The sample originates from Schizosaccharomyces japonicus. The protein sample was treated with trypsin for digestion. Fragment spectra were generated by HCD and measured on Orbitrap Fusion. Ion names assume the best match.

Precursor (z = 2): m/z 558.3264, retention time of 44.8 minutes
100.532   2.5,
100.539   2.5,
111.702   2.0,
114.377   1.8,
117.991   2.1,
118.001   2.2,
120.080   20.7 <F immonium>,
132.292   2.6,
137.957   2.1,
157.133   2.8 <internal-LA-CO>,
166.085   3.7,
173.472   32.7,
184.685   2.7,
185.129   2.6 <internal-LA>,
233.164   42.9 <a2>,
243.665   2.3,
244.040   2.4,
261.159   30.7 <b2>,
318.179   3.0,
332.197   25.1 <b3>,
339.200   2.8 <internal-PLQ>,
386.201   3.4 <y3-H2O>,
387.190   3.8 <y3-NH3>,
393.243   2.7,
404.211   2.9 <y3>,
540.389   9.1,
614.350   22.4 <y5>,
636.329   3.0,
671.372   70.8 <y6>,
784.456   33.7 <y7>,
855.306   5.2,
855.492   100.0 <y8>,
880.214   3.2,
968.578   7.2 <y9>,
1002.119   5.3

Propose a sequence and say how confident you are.
FLALGPLQEK
Confidence: near certain

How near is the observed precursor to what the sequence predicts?
m/z calculated: 558.3266. Resulting error: -0.4 ppm.

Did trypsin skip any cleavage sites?
Zero.